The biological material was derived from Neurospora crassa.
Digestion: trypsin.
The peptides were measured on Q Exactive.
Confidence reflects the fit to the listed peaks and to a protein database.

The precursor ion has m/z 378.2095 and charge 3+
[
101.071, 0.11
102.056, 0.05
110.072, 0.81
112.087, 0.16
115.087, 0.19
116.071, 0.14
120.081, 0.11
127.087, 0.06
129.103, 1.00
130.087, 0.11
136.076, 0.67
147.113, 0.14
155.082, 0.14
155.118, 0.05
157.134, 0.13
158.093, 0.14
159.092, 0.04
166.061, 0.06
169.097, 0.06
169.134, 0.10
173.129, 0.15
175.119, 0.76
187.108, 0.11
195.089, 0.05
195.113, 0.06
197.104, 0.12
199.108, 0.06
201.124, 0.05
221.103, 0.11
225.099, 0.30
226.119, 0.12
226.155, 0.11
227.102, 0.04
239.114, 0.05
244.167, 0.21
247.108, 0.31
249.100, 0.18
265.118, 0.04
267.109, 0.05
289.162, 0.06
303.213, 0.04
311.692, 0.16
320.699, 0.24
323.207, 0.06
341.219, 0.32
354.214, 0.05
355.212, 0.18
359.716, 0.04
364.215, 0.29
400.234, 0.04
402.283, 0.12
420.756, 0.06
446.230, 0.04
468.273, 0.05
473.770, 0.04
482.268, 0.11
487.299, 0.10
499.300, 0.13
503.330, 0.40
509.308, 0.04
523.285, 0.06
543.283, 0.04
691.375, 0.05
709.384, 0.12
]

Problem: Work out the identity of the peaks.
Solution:
- 175.119: y1
- 303.213: y2
- 402.283: y3
- 503.330: y4
- 320.699: y5²⁺
- 364.215: y6²⁺
- 420.756: y7²⁺
- 158.093: y1-NH3
- 311.692: y5-H2O²⁺
- 355.212: y6-H2O²⁺
- 102.056: a1
- 265.118: a2
- 110.072: imm H
- 112.087: imm R-NH3
- 136.076: imm Y

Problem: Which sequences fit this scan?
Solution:
#1 EYISHTVKR	very strong

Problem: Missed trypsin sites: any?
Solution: Uncut after K8; total 1.

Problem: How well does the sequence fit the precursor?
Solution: A theoretical m/z of 378.2085 puts the error at +2.7 ppm.

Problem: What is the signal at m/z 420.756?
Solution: What appears at m/z 420.756 is y7²⁺, namely the last 7 residues (ISHTVKR), charge 2+.